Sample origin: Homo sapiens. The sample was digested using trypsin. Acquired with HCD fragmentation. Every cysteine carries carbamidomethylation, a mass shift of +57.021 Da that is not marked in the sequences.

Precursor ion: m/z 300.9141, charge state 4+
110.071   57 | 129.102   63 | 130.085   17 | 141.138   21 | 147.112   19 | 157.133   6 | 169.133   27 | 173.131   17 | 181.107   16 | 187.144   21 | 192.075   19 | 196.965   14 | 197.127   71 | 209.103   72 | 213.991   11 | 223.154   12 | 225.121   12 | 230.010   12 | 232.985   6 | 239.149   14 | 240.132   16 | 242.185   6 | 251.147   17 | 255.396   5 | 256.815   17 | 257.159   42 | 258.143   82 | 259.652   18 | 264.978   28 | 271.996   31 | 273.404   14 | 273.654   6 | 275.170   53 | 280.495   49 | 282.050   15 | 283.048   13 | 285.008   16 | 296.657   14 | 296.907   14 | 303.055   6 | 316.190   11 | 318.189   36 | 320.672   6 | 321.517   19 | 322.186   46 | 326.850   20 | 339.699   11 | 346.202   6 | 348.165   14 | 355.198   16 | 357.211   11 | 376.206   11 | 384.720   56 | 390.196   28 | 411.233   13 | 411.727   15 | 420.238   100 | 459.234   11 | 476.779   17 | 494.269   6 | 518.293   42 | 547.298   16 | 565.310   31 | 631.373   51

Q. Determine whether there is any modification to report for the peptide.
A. Yes, the peptide is modified: oxidation on M1.

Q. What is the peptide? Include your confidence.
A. M(ox)TLAHIKDQK (confidence 99%)

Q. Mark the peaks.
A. y7^2+ at 420.24, y2-17 at 258.14, internal AH at 209.10, y1-18 at 129.10, Imm-H at 110.07, y6^2+ at 384.72, y2 at 275.17, y5 at 631.37, y7^3+ at 280.50, internal LAH at 322.19, y4 at 518.29, y2-18 at 257.16, y8^3+ at 318.19, y3 at 390.20, y1 at 147.11, y4^2+ at 259.65, y6^3+ at 256.82, internal HI at 251.15, y8^2+ at 476.78, y1-17 at 130.09, internal AH-28 at 181.11, y7-17^2+ at 411.73, precursor-17^4+ at 296.66, precursor-17^4+ isotope at 296.91, y7-18^2+ at 411.23, internal HI-28 at 223.15, y6-17^2+ at 376.21, internal IKD at 357.21, y5^2+ at 316.19, internal IK at 242.19, internal HIKD at 494.27

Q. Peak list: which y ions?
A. y1, y2, y3, y4, y5, y6, y7 and y8.

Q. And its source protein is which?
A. MHC class I polypeptide-related sequence A (MICA, Q29983), residues 98 to 107.